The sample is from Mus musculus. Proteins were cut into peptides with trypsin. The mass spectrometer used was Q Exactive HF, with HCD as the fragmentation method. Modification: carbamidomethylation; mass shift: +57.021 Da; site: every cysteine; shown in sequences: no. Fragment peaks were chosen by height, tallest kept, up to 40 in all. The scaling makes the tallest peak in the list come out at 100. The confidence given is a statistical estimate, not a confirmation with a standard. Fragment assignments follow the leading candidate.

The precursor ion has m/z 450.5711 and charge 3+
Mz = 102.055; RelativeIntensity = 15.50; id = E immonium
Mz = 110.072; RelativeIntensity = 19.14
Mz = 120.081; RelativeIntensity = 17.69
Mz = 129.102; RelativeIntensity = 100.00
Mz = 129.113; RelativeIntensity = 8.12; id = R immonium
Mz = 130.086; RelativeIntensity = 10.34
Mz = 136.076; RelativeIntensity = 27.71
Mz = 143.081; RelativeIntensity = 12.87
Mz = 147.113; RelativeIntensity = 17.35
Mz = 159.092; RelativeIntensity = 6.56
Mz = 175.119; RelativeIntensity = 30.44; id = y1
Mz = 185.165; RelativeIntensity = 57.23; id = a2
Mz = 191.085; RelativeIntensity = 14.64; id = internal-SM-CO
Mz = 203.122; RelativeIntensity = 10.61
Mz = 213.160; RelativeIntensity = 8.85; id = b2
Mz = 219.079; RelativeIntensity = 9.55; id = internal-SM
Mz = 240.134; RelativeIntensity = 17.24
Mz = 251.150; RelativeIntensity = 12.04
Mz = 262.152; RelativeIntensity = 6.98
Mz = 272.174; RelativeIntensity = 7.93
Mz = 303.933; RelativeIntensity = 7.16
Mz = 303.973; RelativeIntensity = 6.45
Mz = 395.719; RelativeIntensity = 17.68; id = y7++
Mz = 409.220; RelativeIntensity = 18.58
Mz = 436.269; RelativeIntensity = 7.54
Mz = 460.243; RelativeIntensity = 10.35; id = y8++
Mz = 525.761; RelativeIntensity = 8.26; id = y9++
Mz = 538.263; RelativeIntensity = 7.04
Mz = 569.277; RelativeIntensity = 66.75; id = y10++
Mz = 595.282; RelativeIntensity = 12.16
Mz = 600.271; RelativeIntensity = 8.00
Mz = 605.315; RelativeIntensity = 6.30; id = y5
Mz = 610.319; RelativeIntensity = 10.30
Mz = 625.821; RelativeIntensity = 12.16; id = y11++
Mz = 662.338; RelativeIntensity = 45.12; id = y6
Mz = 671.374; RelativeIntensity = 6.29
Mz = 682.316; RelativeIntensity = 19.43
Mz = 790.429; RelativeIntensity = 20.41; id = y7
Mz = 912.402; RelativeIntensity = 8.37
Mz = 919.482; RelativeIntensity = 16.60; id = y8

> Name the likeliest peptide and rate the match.
VISMEKGGNMKR
Estimated confidence: near certain, 99%

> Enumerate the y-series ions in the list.
y1, y5, y6, y7, y8, y9, y10 and y11.

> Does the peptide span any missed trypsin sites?
Missed cleavage count: 2; located after K6 and K11.

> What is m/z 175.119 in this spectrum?
Peak at m/z 175.119, assigned y1: the last residue (R), charge 1+.

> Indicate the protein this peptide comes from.
Creatine kinase S-type, mitochondrial (Ckmt2, Q6P8J7), residues 271 to 282; the same sequence is also encoded elsewhere (other genes: 1).